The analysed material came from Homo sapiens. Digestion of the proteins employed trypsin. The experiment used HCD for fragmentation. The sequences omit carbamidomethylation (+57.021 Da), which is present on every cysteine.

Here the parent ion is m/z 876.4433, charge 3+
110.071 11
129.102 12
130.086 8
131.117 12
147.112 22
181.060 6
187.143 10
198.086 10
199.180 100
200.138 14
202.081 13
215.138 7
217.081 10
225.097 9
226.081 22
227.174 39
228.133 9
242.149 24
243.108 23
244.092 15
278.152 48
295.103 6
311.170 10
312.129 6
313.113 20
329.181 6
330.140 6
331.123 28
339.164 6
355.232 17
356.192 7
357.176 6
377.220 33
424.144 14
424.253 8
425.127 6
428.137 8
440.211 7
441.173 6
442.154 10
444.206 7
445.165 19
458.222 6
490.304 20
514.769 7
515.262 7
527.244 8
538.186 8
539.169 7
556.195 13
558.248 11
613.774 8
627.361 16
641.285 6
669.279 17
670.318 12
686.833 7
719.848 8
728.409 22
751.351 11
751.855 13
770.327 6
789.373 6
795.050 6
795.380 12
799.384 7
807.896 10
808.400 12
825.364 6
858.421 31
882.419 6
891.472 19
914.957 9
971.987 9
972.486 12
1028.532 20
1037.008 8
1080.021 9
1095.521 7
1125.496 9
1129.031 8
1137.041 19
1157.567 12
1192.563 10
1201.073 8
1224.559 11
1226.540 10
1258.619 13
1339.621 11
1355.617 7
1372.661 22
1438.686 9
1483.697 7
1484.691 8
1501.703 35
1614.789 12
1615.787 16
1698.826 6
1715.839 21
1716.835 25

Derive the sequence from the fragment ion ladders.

Taking the precursor at m/z 876.4433 with its charge of 3+, we get a neutral mass of 2626.308 Da.

y series, C-terminal residue first, counted from water plus a proton (19.018):
y1 147.112: +128.094 = K
y2 278.152: +131.040 = M
y3 377.220: +99.068 = V
y4 490.304: +113.084 = L/I
y5 627.361: +137.057 = H
y6 728.409: +101.048 = T
y7 891.472: +163.063 = Y
y8 1028.532: +137.060 = H
y9 1157.567: +129.035 = E
y10 1258.619: +101.052 = T
y11 1372.661: +114.042 = N
y12 1501.703: +129.042 = E
y13 1614.789: +113.086 = L/I
y14 1715.839: +101.050 = T
From: last y ion; to: whole peptide (MH+); difference: 911.48 = a stretch of undetermined residues

b ions, from the N-terminus, starting at a proton (1.007):
b2 227.174: +226.167 = tentatively L/I + L/I
b3 355.232: +128.058 = Q
b 799.384: +444.152 = a stretch of undetermined residues

Given the precursor mass, the b ion at 799.384 and the y ion at 1715.839 break bonds that are 113.10 apart: L/I

Reading, N- to C-terminus: [226.167]Q[444.152]LTLENTEHYTHLVMK (unresolved stretches are given as masses). I and L are not distinguished.

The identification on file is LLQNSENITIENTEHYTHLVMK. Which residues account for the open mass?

226.167: LL, 226.168 by calculation
444.152: NSEN, 444.160 by calculation
The peptide's calculated mass is 2626.306 Da.

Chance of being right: 99%
Peak assignments: immonium H (110.071), y1-H2O (129.102), y1-NH3 (130.086), y1 (147.112), internal IT-CO (187.143), a2 (199.180), internal NI-CO (200.138), internal NS (202.081), internal IT (215.138), internal SE (217.081), internal EN-H2O (226.081), b2 (227.174), internal NI (228.133), internal LQ (242.149), internal QN (243.108), internal EN (244.092), y2 (278.152), internal NIT-H2O (311.170), internal QNS-H2O (312.129), internal NSE-H2O (313.113), internal NIT (329.181), internal QNS (330.140), internal NSE (331.123), internal ENI-H2O (339.164), b3 (355.232), y6-NH3 2+ (356.192), internal ENI (357.176), y3 (377.220), internal SENI (444.206), internal NSEN (445.165), internal ENIT (458.222), y4 (490.304), y8 2+ (514.769), internal YTHL (515.262), y5 (627.361), y11 2+ (686.833), y6 (728.409), y12 2+ (751.351), y12 2+ isotope (751.855), b7 (799.384), y13 2+ (807.896), y13 2+ isotope (808.400), y14 2+ (858.421), y7 (891.472), y15 2+ (914.957), y16 2+ (971.987), y16 2+ isotope (972.486), y8 (1028.532), y18 2+ (1080.021), y19 2+ (1137.041), y9 (1157.567), y20-NH3 2+ (1192.563), y20 2+ (1201.073), y10 (1258.619), y11 (1372.661), y12-H2O (1483.697), y12-H2O isotope (1484.691), y12 (1501.703), y13 (1614.789), y13 isotope (1615.787), y14 (1715.839), y14 isotope (1716.835)